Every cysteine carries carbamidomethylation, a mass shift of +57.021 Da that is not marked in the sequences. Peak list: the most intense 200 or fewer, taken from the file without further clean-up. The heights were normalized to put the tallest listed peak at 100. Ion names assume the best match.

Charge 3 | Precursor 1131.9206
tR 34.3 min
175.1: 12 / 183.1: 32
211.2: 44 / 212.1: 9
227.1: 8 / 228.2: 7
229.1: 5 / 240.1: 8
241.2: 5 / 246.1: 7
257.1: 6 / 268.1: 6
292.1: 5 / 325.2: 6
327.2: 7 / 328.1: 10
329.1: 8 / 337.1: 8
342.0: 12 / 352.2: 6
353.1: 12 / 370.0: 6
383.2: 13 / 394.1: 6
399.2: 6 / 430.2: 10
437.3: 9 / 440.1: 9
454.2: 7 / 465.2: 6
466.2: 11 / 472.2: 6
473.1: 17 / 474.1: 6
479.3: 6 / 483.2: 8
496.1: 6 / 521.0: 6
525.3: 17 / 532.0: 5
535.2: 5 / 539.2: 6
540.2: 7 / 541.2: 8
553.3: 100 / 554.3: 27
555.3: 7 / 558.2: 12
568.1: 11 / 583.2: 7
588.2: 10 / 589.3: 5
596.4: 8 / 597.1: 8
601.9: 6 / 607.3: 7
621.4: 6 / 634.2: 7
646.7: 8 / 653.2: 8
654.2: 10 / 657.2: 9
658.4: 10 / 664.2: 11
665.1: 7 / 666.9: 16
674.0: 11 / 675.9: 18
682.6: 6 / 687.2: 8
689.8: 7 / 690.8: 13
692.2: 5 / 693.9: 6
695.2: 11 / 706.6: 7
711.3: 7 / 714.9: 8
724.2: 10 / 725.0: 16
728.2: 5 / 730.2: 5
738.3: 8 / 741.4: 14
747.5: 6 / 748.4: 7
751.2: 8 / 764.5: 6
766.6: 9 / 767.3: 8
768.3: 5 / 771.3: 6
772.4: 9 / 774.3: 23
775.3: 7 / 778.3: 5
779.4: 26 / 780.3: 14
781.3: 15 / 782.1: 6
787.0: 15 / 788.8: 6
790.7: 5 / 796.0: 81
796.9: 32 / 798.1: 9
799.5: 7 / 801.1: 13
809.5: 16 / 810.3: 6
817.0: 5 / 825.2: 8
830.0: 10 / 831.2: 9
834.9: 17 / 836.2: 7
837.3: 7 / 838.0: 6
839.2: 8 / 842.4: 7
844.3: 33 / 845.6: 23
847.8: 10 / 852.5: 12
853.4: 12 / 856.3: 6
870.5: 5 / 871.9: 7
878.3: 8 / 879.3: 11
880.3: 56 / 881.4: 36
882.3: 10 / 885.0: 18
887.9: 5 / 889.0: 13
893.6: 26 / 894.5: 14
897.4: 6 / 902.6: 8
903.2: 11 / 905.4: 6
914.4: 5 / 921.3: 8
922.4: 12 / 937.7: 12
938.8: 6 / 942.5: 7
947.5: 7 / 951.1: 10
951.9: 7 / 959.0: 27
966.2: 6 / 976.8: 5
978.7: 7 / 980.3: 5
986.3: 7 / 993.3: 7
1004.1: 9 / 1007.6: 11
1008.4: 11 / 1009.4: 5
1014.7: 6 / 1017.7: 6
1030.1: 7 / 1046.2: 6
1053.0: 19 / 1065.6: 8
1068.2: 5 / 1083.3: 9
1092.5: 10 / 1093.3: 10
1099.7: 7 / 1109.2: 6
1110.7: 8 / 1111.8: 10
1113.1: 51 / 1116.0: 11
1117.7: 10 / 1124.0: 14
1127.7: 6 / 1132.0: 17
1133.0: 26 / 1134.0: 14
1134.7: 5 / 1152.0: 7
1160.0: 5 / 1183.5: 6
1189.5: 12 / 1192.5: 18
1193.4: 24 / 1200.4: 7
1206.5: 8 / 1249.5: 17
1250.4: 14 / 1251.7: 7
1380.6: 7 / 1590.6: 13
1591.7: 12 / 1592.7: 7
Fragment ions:
  175.1 y1
  246.1 y2
  473.1 y4
  588.2 y5
  687.2 y6
  774.3 y7
  921.3 y8
  1008.4 y9
  1192.5 y11
  1249.5 y12
  1380.6 y13
  690.8 y13^2+
  1590.6 y15
  796.0 y15^2+
  845.6 y16^2+
  889.0 y17^2+
  383.2 b3
  440.1 b4
  553.3 b5
  779.4 b7
  880.3 b8
  1092.5 b10
  1206.5 b11
  675.9 b13^2+
  809.5 b16^2+
  902.6 b18^2+
  951.1 b19^2+
  1007.6 b20^2+
  535.2 b5-H2O
  1189.5 b11-NH3
  525.3 a5
  844.3 b17-H2O^2+ or b17-NH3^2+
  474.1 y4 isotope
  554.3 b5 isotope
  589.3 y5 isotope
  775.3 y7 isotope
  780.3 b7 isotope
  881.4 b8 isotope
  1009.4 y9 isotope
  1250.4 y12 isotope
  1591.7 y15 isotope
Rank 1: RILGLPETPDNSGPLGSVPIMGPSSFSVDNIAR, probability 0.99
Modified residues: none; Formula: C148H241N41O48S; Calculated mass: 3392.7398 Da; Precursor mass error: +0.0 ppm; Cleavages seen: 23 of 32; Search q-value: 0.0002; Source protein: Protein suppressor of sable (su(sable), P22293); Position in protein: 938-970; Observed mass: 3392.740 Da; Order not fixed by the main ion series: R1-L3, P6-E7, P9-D10, S12-G13, P14-G16, P23-S24, N30-I31

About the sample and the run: The study covers Drosophila melanogaster and Homo sapiens. Proteolytic enzyme: trypsin. Tandem mass spectra were obtained on Orbitrap Fusion. Fragment masses are of low resolution, good to about 0.5 m/z.